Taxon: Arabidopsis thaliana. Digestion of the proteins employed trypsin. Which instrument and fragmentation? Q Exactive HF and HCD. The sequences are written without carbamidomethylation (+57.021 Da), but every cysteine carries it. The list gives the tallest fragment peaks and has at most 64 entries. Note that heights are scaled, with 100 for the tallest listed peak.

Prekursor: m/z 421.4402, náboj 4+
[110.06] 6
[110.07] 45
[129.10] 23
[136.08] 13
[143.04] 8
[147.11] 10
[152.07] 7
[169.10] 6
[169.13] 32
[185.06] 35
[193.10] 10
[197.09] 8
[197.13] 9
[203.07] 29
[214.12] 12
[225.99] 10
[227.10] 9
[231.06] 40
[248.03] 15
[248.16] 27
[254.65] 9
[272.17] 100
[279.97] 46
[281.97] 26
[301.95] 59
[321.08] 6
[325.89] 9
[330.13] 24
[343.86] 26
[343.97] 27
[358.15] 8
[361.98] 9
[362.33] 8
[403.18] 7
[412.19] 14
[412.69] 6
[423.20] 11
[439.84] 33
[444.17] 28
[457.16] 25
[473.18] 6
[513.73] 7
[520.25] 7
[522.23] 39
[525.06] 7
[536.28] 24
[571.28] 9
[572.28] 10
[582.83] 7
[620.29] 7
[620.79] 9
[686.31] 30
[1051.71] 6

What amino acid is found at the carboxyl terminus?
It is lysine (K).

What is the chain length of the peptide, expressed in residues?
Length: 15 residues.

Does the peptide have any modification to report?
Nope.

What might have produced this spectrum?
DDVNPVGYHDGEHTK (prob. 99%)

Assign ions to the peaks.
110.07 → immonium H
129.10 → y1-18
136.08 → immonium Y
147.11 → y1
203.07 → a2
231.06 → b2
248.16 → y2
330.13 → b3
358.15 → internal-GYH
403.18 → y7-18^2+
412.19 → y7^2+
444.17 → b4
513.73 → y9-17^2+
522.23 → y9^2+
571.28 → y5
620.29 → y11^2+
620.79 → y11^2+ M+1
686.31 → y6

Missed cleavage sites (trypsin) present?
Zero.

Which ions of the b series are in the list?
b2, b3 and b4.

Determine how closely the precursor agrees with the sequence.
The calculated m/z is 421.4406, so the error is -0.9 ppm.